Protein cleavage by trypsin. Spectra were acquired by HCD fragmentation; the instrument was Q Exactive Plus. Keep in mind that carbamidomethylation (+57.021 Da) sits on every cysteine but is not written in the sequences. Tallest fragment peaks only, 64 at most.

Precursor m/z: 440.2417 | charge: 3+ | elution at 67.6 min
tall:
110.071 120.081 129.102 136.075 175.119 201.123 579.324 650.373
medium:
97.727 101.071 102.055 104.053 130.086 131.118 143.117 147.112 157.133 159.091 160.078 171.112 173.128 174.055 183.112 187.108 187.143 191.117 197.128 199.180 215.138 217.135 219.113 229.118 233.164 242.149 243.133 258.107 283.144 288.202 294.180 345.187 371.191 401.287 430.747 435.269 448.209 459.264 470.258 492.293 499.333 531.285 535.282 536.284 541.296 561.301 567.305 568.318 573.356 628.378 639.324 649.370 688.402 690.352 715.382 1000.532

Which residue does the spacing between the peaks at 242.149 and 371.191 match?
Observed difference: 129.042. Matching residue: glutamate (E). Residue mass: 129.043.

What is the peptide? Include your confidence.
  IQEVAAQSGFIR (0.99)

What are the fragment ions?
{"imm. F": 120.081, "y1": 175.119, "y5": 579.324, "y4": 492.293, "imm. Q": 101.071, "b2": 242.149, "y2": 288.202, "imm. E": 102.055, "b3": 371.191, "y6-NH3": 690.352, "b5": 541.296, "b4": 470.258, "y3": 435.269, "y6-H2O++": 345.187}